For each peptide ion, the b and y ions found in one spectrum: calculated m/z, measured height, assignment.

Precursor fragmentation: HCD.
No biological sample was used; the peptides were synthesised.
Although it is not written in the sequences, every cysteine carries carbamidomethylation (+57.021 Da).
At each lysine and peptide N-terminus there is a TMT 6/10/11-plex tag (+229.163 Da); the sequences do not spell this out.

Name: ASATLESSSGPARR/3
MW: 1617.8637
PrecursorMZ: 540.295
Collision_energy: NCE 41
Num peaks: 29
175.119 44 y1
250.159 5 y4++
278.669 8 y5++
301.207 9 b1
322.185 7 y6++
331.220 1 y2
365.701 6 y7++
388.239 14 b2
409.217 28 y8++
459.276 38 b3
473.739 3 y9++
499.310 4 y4
530.281 5 y10++
556.331 5 y5
560.324 100 b4
580.805 3 y11++
616.323 4 y12++
659.839 7 y13++
673.408 40 b5
722.883 10 b13++
730.395 5 y7
802.451 21 b6
817.427 9 y8
889.483 4 b7
946.470 5 y9
976.515 2 b8
1059.554 1 y10
1120.568 1 b10
1160.602 1 y11

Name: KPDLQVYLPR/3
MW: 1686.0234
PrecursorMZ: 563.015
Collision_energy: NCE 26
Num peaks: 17
175.119 5 y1
272.172 3 y2
294.218 25 b1++
385.256 2 y3
400.258 100 b3++
456.800 7 b4++
520.829 16 b5++
548.319 9 y4
550.809 5 y9++
570.363 19 b6++
587.428 6 b1
647.388 6 y5
651.895 17 b7++
708.437 22 b8++
775.446 5 y6
888.530 39 y7
1100.610 13 y9

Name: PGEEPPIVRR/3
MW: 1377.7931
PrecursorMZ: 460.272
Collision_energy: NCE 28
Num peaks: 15
175.119 11 y1
320.716 8 y5++
331.220 1 y2
369.243 100 y6++
384.244 4 b2
430.288 4 y3
433.764 4 y7++
513.287 24 b3
526.796 1 y9++
543.373 4 y4
602.848 9 b9++
640.425 12 y5
642.330 81 b4
737.478 4 y6
739.382 2 b5

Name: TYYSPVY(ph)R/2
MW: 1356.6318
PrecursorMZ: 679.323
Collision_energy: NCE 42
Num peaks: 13
175.119 100 y1
331.218 55 b1
418.149 13 y2
494.281 49 b2
517.217 5 y3
614.270 32 y4
657.345 40 b3
701.302 25 y5
744.377 57 b4
841.429 3 b5
864.365 14 y6
940.498 8 b6
1027.428 11 y7

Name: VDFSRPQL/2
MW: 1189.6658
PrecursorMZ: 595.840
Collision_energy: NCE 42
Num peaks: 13
132.102 8 y1
260.160 10 y2
329.239 28 b1
357.213 48 y3
417.737 28 b5++
444.266 100 b2
513.314 4 y4
530.293 5 b7++
591.334 43 b3
600.346 6 y5
678.366 25 b4
747.415 56 y6
862.442 23 y7